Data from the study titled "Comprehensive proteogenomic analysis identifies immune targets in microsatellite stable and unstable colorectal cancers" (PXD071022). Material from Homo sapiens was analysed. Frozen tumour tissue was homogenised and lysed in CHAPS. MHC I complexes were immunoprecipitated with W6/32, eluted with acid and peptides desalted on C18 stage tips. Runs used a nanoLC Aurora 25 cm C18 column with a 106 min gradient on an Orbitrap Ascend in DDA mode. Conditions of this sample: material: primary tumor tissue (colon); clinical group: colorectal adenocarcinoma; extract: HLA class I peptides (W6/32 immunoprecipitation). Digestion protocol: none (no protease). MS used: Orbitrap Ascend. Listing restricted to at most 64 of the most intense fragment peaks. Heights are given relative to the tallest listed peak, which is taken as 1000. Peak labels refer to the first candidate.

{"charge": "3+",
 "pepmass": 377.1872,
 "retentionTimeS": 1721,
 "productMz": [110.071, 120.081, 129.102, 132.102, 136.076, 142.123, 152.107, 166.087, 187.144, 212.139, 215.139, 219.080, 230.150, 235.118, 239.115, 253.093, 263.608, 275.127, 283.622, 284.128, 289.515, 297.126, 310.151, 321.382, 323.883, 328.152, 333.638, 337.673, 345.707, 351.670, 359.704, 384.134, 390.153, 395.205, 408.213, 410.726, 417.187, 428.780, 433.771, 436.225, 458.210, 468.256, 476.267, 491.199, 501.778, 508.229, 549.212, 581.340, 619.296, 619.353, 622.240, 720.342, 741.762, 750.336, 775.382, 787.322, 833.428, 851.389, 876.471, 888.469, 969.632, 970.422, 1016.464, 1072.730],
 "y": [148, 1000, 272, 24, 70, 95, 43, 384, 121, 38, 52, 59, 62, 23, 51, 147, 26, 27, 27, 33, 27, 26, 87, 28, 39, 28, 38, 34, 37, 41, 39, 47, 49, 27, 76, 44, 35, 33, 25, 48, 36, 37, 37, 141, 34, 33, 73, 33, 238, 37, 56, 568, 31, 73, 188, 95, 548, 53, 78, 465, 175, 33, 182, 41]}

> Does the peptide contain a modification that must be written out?
Negative.

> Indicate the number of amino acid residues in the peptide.
Peptide length = 9 residues.

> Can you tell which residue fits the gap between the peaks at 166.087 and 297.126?
Spacing 131.039 -> methionine (M), residue mass 131.040.

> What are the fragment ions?
166.087	y1
297.126	y2
549.212	y4
787.322	y6
458.210	y7++
1016.464	y8
215.139	b2
581.340	b5
359.704	b6++
833.428	b7
408.213	b7-H2O++
187.144	a2
212.139	internal TK-H2O
230.150	internal TK
239.115	internal TH
253.093	internal HD
275.127	internal HH
384.134	internal HDM
390.153	internal HHD
468.256	internal TKTH
491.199	internal THHD
110.071	H immonium
120.081	F immonium

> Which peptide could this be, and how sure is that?
LTKTHHDMF (very strong)